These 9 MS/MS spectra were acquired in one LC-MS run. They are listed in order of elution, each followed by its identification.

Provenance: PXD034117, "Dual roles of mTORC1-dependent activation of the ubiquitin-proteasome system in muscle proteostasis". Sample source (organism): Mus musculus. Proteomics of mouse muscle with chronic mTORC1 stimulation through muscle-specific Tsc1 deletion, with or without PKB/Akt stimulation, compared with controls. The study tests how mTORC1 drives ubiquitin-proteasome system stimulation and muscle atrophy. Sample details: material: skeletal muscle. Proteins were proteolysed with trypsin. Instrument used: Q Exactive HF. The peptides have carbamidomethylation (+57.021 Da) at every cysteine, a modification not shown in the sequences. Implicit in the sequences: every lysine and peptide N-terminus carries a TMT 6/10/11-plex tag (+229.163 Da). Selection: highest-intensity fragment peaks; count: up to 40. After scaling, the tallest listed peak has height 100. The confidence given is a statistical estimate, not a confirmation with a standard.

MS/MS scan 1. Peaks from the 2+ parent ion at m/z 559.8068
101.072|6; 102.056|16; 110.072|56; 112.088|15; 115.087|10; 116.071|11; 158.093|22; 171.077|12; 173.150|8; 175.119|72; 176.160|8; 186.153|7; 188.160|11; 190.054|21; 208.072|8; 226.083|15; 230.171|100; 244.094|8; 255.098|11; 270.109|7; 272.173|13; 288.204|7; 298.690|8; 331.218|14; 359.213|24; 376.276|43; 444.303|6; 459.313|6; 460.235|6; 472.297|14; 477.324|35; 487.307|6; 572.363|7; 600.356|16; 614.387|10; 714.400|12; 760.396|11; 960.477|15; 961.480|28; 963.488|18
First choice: ELQNTER, very strong, 98%
Monoisotopic mass: 1117.5930 Da | Cleavages seen: 5 of 6
Annotated peaks:
101.072|6 <immonium Q>; 102.056|16 <immonium E>; 110.072|56 <?>; 112.088|15 <immonium R-NH3>; 115.087|10 <?>; 116.071|11 <?>; 158.093|22 <y1-NH3>; 171.077|12 <?>; 173.150|8 <?>; 175.119|72 <y1>; 176.160|8 <?>; 186.153|7 <?>; 188.160|11 <?>; 190.054|21 <?>; 208.072|8 <?>; 226.083|15 <?>; 230.171|100 <tag ion>; 244.094|8 <?>; 255.098|11 <?>; 270.109|7 <?>; 272.173|13 <?>; 288.204|7 <?>; 298.690|8 <?>; 331.218|14 <a1>; 359.213|24 <b1>; 376.276|43 <?>; 444.303|6 <a2>; 459.313|6 <?>; 460.235|6 <?>; 472.297|14 <b2>; 477.324|35 <?>; 487.307|6 <?>; 572.363|7 <a3>; 600.356|16 <b3>; 614.387|10 <?>; 714.400|12 <b4>; 760.396|11 <y6>; 960.477|15 <?>; 961.480|28 <?>; 963.488|18 <?>

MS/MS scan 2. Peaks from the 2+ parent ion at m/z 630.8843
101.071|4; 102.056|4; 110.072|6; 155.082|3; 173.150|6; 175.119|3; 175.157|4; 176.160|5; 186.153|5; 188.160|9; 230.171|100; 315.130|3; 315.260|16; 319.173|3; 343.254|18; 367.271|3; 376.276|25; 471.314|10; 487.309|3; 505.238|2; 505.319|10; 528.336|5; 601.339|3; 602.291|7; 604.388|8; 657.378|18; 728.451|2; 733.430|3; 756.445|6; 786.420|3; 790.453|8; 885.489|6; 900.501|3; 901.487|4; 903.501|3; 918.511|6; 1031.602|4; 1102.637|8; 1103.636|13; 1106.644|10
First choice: LQGEVEK, very strong, 99%
Monoisotopic mass: 1259.7491 Da | Cleavages seen: 6 of 6
Annotated peaks:
101.071|4 <immonium Q>; 102.056|4 <immonium E>; 110.072|6 <?>; 155.082|3 <?>; 173.150|6 <?>; 175.119|3 <?>; 175.157|4 <?>; 176.160|5 <?>; 186.153|5 <?>; 188.160|9 <?>; 230.171|100 <tag ion>; 315.130|3 <internal-QGE>; 315.260|16 <a1>; 319.173|3 <?>; 343.254|18 <b1>; 367.271|3 <?>; 376.276|25 <y1>; 471.314|10 <b2>; 487.309|3 <y2-H2O>; 505.238|2 <?>; 505.319|10 <y2>; 528.336|5 <b3>; 601.339|3 <?>; 602.291|7 <?>; 604.388|8 <y3>; 657.378|18 <b4>; 728.451|2 <a5>; 733.430|3 <y4>; 756.445|6 <b5>; 786.420|3 <?>; 790.453|8 <y5>; 885.489|6 <b6>; 900.501|3 <y6-H2O>; 901.487|4 <y6-NH3>; 903.501|3 <?>; 918.511|6 <y6>; 1031.602|4 <?>; 1102.637|8 <?>; 1103.636|13 <?>; 1106.644|10 <?>

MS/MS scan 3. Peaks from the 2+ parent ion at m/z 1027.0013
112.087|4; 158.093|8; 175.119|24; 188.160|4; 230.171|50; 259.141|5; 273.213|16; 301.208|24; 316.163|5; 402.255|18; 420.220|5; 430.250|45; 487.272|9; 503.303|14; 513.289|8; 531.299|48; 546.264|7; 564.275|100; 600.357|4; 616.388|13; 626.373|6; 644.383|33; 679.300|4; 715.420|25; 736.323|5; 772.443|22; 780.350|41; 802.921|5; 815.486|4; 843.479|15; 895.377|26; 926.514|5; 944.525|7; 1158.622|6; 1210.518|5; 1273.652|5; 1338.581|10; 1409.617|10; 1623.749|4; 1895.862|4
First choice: AETLAGATVDDTDGSSGTR, very strong, 99%
Monoisotopic mass: 2051.9810 Da | Cleavages seen: 14 of 18
Annotated peaks:
112.087|4 <immonium R-NH3>; 158.093|8 <y1-NH3>; 175.119|24 <y1>; 188.160|4 <?>; 230.171|50 <tag ion>; 259.141|5 <y2-NH3>; 273.213|16 <a1>; 301.208|24 <b1>; 316.163|5 <y3-NH3>; 402.255|18 <a2>; 420.220|5 <y4>; 430.250|45 <b2>; 487.272|9 <?>; 503.303|14 <a3>; 513.289|8 <b3-H2O>; 531.299|48 <b3>; 546.264|7 <y6-H2O>; 564.275|100 <y6>; 600.357|4 <?>; 616.388|13 <a4>; 626.373|6 <b4-H2O>; 644.383|33 <b4>; 679.300|4 <y7>; 715.420|25 <b5>; 736.323|5 <?>; 772.443|22 <b6>; 780.350|41 <y8>; 802.921|5 <?>; 815.486|4 <a7>; 843.479|15 <b7>; 895.377|26 <y9>; 926.514|5 <b8-H2O>; 944.525|7 <b8>; 1158.622|6 <b10>; 1210.518|5 <y12>; 1273.652|5 <b11>; 1338.581|10 <y14>; 1409.617|10 <y15>; 1623.749|4 <y17>; 1895.862|4 <?>

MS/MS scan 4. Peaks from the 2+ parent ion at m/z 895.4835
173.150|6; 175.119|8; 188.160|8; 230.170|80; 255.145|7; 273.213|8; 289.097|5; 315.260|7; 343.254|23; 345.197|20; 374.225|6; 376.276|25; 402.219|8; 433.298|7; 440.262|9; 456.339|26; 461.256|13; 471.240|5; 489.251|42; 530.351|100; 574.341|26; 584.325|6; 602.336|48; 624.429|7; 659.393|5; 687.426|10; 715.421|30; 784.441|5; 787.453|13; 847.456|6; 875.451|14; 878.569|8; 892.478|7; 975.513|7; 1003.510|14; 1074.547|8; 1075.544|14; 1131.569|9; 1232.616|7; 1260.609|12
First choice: DGSLICQAGEPGK, very strong, 99%
Monoisotopic mass: 1788.9446 Da | Cleavages seen: 12 of 12
Annotated peaks:
173.150|6 <?>; 175.119|8 <?>; 188.160|8 <?>; 230.170|80 <tag ion>; 255.145|7 <?>; 273.213|8 <?>; 289.097|5 <internal-CQ>; 315.260|7 <?>; 343.254|23 <?>; 345.197|20 <b1>; 374.225|6 <a2>; 376.276|25 <y1>; 402.219|8 <b2>; 433.298|7 <y2>; 440.262|9 <?>; 456.339|26 <?>; 461.256|13 <a3>; 471.240|5 <b3-H2O>; 489.251|42 <b3>; 530.351|100 <y3>; 574.341|26 <a4>; 584.325|6 <b4-H2O>; 602.336|48 <b4>; 624.429|7 <?>; 659.393|5 <y4>; 687.426|10 <a5>; 715.421|30 <b5>; 784.441|5 <?>; 787.453|13 <y6>; 847.456|6 <a6>; 875.451|14 <b6>; 878.569|8 <?>; 892.478|7 <?>; 975.513|7 <a7>; 1003.510|14 <b7>; 1074.547|8 <b8>; 1075.544|14 <y8>; 1131.569|9 <b9>; 1232.616|7 <a10>; 1260.609|12 <b10>

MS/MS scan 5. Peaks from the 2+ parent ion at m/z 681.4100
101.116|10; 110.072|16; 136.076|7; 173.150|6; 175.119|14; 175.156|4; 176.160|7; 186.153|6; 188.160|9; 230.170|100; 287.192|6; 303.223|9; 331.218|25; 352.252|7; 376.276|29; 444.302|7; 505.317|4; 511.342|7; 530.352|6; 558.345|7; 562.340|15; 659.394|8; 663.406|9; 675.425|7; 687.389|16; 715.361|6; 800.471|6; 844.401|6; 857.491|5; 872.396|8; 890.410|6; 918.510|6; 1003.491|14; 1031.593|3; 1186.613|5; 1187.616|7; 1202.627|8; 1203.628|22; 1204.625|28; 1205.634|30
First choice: TINELGEK, very strong, 99%
Monoisotopic mass: 1360.7968 Da | Cleavages seen: 7 of 7
Annotated peaks:
101.116|10 <?>; 110.072|16 <?>; 136.076|7 <?>; 173.150|6 <?>; 175.119|14 <?>; 175.156|4 <?>; 176.160|7 <?>; 186.153|6 <?>; 188.160|9 <?>; 230.170|100 <tag ion>; 287.192|6 <?>; 303.223|9 <a1>; 331.218|25 <b1>; 352.252|7 <?>; 376.276|29 <y1>; 444.302|7 <b2>; 505.317|4 <y2>; 511.342|7 <?>; 530.352|6 <a3>; 558.345|7 <b3>; 562.340|15 <y3>; 659.394|8 <a4>; 663.406|9 <?>; 675.425|7 <y4>; 687.389|16 <b4>; 715.361|6 <?>; 800.471|6 <b5>; 844.401|6 <?>; 857.491|5 <b6>; 872.396|8 <?>; 890.410|6 <?>; 918.510|6 <y6>; 1003.491|14 <?>; 1031.593|3 <y7>; 1186.613|5 <?>; 1187.616|7 <?>; 1202.627|8 <?>; 1203.628|22 <?>; 1204.625|28 <?>; 1205.634|30 <?>

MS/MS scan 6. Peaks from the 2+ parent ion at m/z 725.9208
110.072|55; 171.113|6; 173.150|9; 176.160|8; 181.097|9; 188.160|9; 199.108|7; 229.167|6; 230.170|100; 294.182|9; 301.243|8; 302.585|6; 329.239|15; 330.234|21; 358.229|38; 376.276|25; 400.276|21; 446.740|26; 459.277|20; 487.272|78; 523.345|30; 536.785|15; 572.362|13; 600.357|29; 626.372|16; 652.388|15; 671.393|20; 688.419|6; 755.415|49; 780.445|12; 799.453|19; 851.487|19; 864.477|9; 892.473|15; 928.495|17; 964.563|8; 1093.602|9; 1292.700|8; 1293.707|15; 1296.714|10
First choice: QEIAQEFK, very strong, 99%
Monoisotopic mass: 1449.8233 Da | Cleavages seen: 7 of 7
Annotated peaks:
110.072|55 <?>; 171.113|6 <?>; 173.150|9 <?>; 176.160|8 <?>; 181.097|9 <?>; 188.160|9 <?>; 199.108|7 <?>; 229.167|6 <?>; 230.170|100 <tag ion>; 294.182|9 <?>; 301.243|8 <?>; 302.585|6 <?>; 329.239|15 <?>; 330.234|21 <a1>; 358.229|38 <b1>; 376.276|25 <y1>; 400.276|21 <?>; 446.740|26 <?>; 459.277|20 <a2>; 487.272|78 <b2>; 523.345|30 <y2>; 536.785|15 <?>; 572.362|13 <a3>; 600.357|29 <b3>; 626.372|16 <?>; 652.388|15 <y3>; 671.393|20 <b4>; 688.419|6 <?>; 755.415|49 <?>; 780.445|12 <y4>; 799.453|19 <b5>; 851.487|19 <y5>; 864.477|9 <?>; 892.473|15 <?>; 928.495|17 <b6>; 964.563|8 <y6>; 1093.602|9 <y7>; 1292.700|8 <?>; 1293.707|15 <?>; 1296.714|10 <?>

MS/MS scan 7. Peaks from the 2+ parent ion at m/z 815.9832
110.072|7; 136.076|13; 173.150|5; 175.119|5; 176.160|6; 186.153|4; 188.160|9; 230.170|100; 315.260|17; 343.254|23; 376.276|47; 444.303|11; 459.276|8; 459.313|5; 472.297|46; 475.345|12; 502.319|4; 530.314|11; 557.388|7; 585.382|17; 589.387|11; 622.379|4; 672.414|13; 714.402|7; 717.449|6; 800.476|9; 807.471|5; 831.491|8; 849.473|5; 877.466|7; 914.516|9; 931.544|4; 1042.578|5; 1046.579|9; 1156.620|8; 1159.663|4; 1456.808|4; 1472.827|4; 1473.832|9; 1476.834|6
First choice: LELSQNQNVK, very strong, 99%
Monoisotopic mass: 1629.9456 Da | Cleavages seen: 9 of 9
Annotated peaks:
110.072|7 <?>; 136.076|13 <?>; 173.150|5 <?>; 175.119|5 <?>; 176.160|6 <?>; 186.153|4 <?>; 188.160|9 <?>; 230.170|100 <tag ion>; 315.260|17 <a1>; 343.254|23 <b1>; 376.276|47 <y1>; 444.303|11 <a2>; 459.276|8 <?>; 459.313|5 <?>; 472.297|46 <b2>; 475.345|12 <y2>; 502.319|4 <?>; 530.314|11 <?>; 557.388|7 <a3>; 585.382|17 <b3>; 589.387|11 <y3>; 622.379|4 <?>; 672.414|13 <b4>; 714.402|7 <?>; 717.449|6 <y4>; 800.476|9 <b5>; 807.471|5 <p-NH3^2+>; 831.491|8 <y5>; 849.473|5 <?>; 877.466|7 <?>; 914.516|9 <b6>; 931.544|4 <?>; 1042.578|5 <b7>; 1046.579|9 <y7>; 1156.620|8 <b8>; 1159.663|4 <y8>; 1456.808|4 <?>; 1472.827|4 <?>; 1473.832|9 <?>; 1476.834|6 <?>

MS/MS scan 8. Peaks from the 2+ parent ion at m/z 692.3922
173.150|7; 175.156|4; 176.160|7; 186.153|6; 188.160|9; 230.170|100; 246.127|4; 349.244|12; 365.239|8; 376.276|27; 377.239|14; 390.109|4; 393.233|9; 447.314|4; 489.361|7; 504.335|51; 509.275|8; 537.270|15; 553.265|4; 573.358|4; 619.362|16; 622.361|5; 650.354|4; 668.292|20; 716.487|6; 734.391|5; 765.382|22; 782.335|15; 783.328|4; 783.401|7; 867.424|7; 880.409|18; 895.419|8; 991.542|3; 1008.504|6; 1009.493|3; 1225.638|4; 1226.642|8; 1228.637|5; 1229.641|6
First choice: YCDNLLK, very strong, 99%
Monoisotopic mass: 1382.7634 Da | Cleavages seen: 6 of 6
Annotated peaks:
173.150|7 <?>; 175.156|4 <?>; 176.160|7 <?>; 186.153|6 <?>; 188.160|9 <?>; 230.170|100 <tag ion>; 246.127|4 <?>; 349.244|12 <?>; 365.239|8 <a1>; 376.276|27 <y1>; 377.239|14 <?>; 390.109|4 <internal-CDN>; 393.233|9 <b1>; 447.314|4 <?>; 489.361|7 <y2>; 504.335|51 <?>; 509.275|8 <?>; 537.270|15 <?>; 553.265|4 <b2>; 573.358|4 <?>; 619.362|16 <?>; 622.361|5 <?>; 650.354|4 <?>; 668.292|20 <b3>; 716.487|6 <y4>; 734.391|5 <?>; 765.382|22 <?>; 782.335|15 <b4>; 783.328|4 <?>; 783.401|7 <?>; 867.424|7 <a5>; 880.409|18 <?>; 895.419|8 <b5>; 991.542|3 <y6>; 1008.504|6 <b6>; 1009.493|3 <?>; 1225.638|4 <?>; 1226.642|8 <?>; 1228.637|5 <?>; 1229.641|6 <?>

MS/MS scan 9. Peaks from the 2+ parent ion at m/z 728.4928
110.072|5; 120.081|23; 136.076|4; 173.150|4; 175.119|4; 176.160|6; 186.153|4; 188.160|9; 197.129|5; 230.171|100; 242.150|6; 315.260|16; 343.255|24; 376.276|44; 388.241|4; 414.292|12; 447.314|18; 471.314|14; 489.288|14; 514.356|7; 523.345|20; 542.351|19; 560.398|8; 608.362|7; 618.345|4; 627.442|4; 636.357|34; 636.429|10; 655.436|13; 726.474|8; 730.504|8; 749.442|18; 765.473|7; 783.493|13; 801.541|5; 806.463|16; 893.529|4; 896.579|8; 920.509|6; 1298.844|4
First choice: LAGALAGLIAK, very strong, 99%
Monoisotopic mass: 1454.9590 Da | Cleavages seen: 10 of 10
Annotated peaks:
110.072|5 <?>; 120.081|23 <?>; 136.076|4 <?>; 173.150|4 <?>; 175.119|4 <?>; 176.160|6 <?>; 186.153|4 <?>; 188.160|9 <?>; 197.129|5 <?>; 230.171|100 <tag ion>; 242.150|6 <internal-GAL>; 315.260|16 <a1>; 343.255|24 <b1>; 376.276|44 <y1>; 388.241|4 <?>; 414.292|12 <b2>; 447.314|18 <y2>; 471.314|14 <b3>; 489.288|14 <?>; 514.356|7 <a4>; 523.345|20 <?>; 542.351|19 <b4>; 560.398|8 <y3>; 608.362|7 <?>; 618.345|4 <?>; 627.442|4 <a5>; 636.357|34 <?>; 636.429|10 <?>; 655.436|13 <b5>; 726.474|8 <b6>; 730.504|8 <y5>; 749.442|18 <?>; 765.473|7 <?>; 783.493|13 <b7>; 801.541|5 <y6>; 806.463|16 <?>; 893.529|4 <?>; 896.579|8 <b8>; 920.509|6 <?>; 1298.844|4 <?>